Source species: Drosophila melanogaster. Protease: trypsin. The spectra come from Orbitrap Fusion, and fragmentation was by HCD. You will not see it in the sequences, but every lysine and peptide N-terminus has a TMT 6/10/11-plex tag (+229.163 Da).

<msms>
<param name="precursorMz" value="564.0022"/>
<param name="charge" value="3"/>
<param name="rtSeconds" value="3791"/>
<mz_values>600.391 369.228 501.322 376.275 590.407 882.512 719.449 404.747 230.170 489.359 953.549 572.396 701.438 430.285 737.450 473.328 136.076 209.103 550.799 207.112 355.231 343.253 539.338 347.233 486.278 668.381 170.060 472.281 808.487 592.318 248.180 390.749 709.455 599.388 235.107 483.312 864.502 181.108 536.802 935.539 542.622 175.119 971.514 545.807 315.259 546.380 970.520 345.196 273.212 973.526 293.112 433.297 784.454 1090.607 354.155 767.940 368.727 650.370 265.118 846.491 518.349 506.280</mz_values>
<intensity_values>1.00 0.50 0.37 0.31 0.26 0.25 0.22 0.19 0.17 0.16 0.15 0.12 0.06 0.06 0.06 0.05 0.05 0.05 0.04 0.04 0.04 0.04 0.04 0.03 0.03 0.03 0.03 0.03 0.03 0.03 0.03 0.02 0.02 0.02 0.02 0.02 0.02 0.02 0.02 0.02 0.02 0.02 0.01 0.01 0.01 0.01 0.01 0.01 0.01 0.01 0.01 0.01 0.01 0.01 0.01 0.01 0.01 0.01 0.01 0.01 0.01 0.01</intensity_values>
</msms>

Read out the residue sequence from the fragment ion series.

Converting the precursor at m/z 564.0022 (3+) to neutral mass gives 1688.985 Da.

The y series is read from the C-terminus and starts from water plus a proton (19.018):
y1 376.275: +357.257 = K(+229.16)
y2 489.359: +113.084 = L/I
y3 590.407: +101.048 = T
y4 719.449: +129.042 = E
y5 882.512: +163.063 = Y
y6 953.549: +71.037 = A
y7 1090.607: +137.058 = H
Spacing between the final y ion and MH+: 599.39 = a gap, left open

From the N-terminus, the b series, with one proton (1.007) as its origin:
b1 343.253: +342.246 = L/I with the terminal +229.16
b2 430.285: +87.032 = S
b3 501.322: +71.037 = A
b4 600.391: +99.069 = V
b5 737.450: +137.059 = H
b6 808.487: +71.037 = A

The peptide matched here is LSAVHAYETLK; its mass is calculated as 1688.987 Da. These steps cannot tell L from I.

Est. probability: 0.99
Assigned peaks:
mz,ion
376.275,y1
489.359,y2
590.407,y3
719.449,y4
882.512,y5
953.549,y6
1090.607,y7
545.807,y7++
343.253,b1
430.285,b2
501.322,b3
600.391,b4
737.450,b5
369.228,b5++
808.487,b6
404.747,b6++
486.278,b7++
550.799,b8++
572.396,y3-H2O
701.438,y4-H2O
864.502,y5-H2O
935.539,y6-H2O
536.802,y7-H2O++
483.312,b3-H2O
592.318,b9-H2O++
315.259,a1
473.328,a3
709.455,a5
181.108,int. HA-CO
207.112,int. AY-CO
209.103,int. HA
235.107,int. AY
265.118,int. YE-CO
293.112,int. YE
136.076,imm Y
230.170,intact tag